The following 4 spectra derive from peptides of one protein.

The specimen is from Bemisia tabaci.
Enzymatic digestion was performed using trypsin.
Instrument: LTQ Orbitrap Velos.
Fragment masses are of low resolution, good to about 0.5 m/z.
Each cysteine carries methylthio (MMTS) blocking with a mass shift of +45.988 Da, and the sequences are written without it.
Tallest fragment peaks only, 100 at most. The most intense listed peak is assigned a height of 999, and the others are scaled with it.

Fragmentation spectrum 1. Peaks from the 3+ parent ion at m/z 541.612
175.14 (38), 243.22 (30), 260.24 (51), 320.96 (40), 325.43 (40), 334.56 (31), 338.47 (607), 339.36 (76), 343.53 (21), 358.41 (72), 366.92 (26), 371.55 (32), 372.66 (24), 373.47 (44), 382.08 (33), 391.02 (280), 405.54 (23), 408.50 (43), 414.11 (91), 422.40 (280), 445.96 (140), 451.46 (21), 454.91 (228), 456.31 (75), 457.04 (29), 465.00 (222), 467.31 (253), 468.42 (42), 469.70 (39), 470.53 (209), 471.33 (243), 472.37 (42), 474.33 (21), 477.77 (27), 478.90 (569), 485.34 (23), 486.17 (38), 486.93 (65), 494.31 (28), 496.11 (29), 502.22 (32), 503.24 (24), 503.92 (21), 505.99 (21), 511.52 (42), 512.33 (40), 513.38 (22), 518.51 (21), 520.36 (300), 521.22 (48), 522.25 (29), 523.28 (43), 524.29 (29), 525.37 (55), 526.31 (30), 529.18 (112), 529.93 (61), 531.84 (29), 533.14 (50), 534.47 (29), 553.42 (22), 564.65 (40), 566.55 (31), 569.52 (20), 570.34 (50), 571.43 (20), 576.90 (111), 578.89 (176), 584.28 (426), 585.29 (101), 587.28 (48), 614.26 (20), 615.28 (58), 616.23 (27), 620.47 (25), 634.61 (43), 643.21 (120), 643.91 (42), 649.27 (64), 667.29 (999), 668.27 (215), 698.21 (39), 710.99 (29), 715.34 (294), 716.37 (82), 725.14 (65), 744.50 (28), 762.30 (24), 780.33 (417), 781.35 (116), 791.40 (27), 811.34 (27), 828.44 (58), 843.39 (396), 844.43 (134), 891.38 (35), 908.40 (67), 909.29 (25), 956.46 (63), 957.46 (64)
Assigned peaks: y1 = 175.14; y6++ = 391.02; b7++ = 422.40; y7++ = 454.91; y3 = 467.31; y3 13C = 468.42; b4 = 471.33; b4 13C = 472.37; b8++ = 478.90; y8++ = 520.36; y9++ = 576.90; b10++ = 578.89; b5 = 584.28; b5 13C = 585.29; b11++ = 643.21; y5-H2O = 649.27; y5 = 667.29; y5 13C = 668.27; b6 = 715.34; b6 13C = 716.37; y6 = 780.33; y6 13C = 781.35; b7 = 843.39; b7 13C = 844.43; y7 = 908.40; y7 13C = 909.29; b8 = 956.46
Putative IDs: {"KENVLMQLEAEYR": "high"}

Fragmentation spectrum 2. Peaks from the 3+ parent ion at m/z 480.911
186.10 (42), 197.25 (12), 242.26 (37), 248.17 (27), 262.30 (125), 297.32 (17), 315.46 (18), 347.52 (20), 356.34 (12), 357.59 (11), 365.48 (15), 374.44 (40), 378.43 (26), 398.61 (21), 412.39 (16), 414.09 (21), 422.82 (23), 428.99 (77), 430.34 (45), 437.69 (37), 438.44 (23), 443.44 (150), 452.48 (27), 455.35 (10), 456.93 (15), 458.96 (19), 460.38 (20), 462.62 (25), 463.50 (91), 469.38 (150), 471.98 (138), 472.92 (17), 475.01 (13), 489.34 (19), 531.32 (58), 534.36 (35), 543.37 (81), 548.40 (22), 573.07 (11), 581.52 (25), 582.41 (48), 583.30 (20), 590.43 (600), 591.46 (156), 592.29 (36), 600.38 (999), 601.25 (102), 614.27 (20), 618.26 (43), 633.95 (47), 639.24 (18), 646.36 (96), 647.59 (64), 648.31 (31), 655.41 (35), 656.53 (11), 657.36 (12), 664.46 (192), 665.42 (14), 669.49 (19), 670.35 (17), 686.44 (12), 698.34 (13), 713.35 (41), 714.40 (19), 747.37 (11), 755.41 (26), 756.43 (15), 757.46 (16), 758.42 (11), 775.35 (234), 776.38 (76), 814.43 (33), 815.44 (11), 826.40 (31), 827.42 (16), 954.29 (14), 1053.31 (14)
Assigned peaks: y6++ = 378.43; y11+++ = 443.44; b4-H2O or y8-NH3++ = 469.38; y9++ = 543.37; y10++ = 600.38; y5 = 618.26; y11++ = 664.46; y6 = 755.41; y6 13C = 756.43; y7 = 826.40; y7 13C = 827.42
Putative IDs: {"LKNMQAHEDNIK": "high"}

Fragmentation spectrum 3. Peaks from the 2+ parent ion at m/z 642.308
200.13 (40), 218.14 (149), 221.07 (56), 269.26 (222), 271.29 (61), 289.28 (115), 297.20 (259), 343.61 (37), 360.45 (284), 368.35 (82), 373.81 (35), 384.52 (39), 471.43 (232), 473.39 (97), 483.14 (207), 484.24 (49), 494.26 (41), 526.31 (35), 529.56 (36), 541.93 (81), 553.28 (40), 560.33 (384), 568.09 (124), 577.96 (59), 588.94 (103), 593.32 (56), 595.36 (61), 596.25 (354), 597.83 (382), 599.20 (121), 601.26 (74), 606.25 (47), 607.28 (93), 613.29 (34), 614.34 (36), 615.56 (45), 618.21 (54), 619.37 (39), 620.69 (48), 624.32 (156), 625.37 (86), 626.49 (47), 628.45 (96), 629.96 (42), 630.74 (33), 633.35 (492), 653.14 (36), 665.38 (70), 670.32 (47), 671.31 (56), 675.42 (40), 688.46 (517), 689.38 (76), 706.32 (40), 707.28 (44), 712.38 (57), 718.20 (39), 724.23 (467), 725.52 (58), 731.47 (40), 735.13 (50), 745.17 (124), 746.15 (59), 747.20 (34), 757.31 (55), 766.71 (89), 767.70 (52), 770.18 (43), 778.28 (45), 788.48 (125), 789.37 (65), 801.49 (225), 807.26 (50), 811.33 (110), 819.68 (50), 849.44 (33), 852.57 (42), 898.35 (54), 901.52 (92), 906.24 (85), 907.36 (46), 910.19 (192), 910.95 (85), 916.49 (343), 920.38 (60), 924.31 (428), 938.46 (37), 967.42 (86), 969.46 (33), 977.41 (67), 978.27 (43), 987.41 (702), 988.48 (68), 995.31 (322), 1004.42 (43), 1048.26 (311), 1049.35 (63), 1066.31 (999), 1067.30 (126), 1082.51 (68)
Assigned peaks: y2-H2O = 200.13; y2 = 218.14; a2 = 269.26; y3 = 289.28; b2 = 297.20; y4 = 360.45; b3 = 368.35; y5 = 473.39; b4 = 483.14; b4 13C = 484.24; y6 = 560.33; y11++ or a5 = 568.09; b5 = 596.25; b11++ = 597.83; parent-H2O++ = 633.35; y7-H2O = 670.32; y7 = 688.46; y7 13C = 689.38; b6-H2O = 706.32; b6-NH3 = 707.28; b6 = 724.23; y8 = 801.49; b7 = 811.33; b8-H2O = 906.24; y9 = 916.49; b8 = 924.31; a9 = 967.42; y10-H2O = 969.46; b9-H2O = 977.41; y10 = 987.41; y10 13C = 988.48; b9 = 995.31; b10 = 1066.31; b10 13C = 1067.30
Putative IDs: {"CFADLQSLAAKA": "high"}

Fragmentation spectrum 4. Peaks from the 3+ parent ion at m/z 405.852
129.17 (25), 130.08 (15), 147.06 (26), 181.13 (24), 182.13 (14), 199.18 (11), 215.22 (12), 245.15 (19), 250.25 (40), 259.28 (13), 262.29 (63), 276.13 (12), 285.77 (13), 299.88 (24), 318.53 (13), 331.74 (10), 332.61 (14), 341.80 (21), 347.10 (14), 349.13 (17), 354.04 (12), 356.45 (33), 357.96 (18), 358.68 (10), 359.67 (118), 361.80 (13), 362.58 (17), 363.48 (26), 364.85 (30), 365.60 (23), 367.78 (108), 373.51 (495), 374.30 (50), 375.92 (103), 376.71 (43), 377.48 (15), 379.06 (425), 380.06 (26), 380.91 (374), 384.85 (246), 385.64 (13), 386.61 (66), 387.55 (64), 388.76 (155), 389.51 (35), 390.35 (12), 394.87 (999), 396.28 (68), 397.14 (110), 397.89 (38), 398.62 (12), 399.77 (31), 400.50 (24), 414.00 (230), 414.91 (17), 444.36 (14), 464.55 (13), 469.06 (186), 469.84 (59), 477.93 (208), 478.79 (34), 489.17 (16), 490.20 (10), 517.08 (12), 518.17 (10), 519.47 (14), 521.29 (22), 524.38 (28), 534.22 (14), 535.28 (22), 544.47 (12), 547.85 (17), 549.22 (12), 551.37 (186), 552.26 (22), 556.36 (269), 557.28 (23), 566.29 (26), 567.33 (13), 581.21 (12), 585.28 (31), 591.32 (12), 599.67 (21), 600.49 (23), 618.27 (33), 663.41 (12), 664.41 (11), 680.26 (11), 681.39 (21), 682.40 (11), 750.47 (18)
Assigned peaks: y1 = 147.06; y7++ = 414.00; y8++ = 477.93; b9++ = 535.28; y9++ = 551.37; y5 = 618.27
Putative IDs: {"NM(+15.99)QAHEDNIK": "high"}

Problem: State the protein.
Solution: ATP synthase subunit b (BEMITA_LOCUS9379, A0A9P0F666).

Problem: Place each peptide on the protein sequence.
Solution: LKNMQAHEDNIK (166-177), NMQAHEDNIK (168-177), KENVLMQLEAEYR (197-209), CFADLQSLAAKA (265-276).

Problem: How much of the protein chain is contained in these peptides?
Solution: The peptides cover 37 of the 276 residues, i.e. 13%.